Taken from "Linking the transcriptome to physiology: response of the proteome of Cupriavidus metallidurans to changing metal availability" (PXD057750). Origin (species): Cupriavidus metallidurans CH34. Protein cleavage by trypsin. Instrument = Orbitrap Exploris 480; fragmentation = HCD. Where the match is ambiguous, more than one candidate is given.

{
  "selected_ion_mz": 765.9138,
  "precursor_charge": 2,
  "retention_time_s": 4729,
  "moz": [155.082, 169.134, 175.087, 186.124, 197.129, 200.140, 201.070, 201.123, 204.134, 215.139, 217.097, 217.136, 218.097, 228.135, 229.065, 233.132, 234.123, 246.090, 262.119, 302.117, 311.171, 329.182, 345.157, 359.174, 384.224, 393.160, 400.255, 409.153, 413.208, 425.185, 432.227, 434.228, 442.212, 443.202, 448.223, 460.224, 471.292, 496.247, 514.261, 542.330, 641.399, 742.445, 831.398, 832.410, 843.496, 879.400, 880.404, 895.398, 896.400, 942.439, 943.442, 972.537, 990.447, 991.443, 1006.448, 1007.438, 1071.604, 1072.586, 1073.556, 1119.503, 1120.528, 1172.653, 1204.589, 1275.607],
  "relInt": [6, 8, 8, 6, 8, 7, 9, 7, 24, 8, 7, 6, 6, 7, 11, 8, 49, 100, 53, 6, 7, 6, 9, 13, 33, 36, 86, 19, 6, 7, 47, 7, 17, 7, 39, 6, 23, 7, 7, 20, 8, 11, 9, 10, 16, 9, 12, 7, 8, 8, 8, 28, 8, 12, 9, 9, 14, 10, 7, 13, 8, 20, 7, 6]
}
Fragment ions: [(169.134, "internal PV-CO"), (186.124, "y2-H2O"), (197.129, "internal PV"), (200.140, "internal NI-CO"), (201.123, "internal TV"), (204.134, "y2"), (215.139, "internal IT"), (218.097, "a2"), (228.135, "internal NI"), (229.065, "b2-NH3"), (246.090, "b2"), (311.171, "internal NIT-H2O"), (329.182, "internal NIT"), (359.174, "b3"), (400.255, "y4"), (432.227, "a4"), (442.212, "b4-H2O"), (460.224, "b4"), (471.292, "y5"), (542.330, "y6"), (641.399, "y7"), (742.445, "y8"), (843.496, "y9"), (972.537, "y10"), (1071.604, "y11"), (1172.653, "y12")]
Suggested sequence: MNITVETTVAAPVGK, high
Formula: C66H115N17O22S
Explained intensity: 51%
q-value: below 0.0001
Protein's organism: Cupriavidus metallidurans
Order not shown by the fragments: M1-N2, P12-V13, G14-K15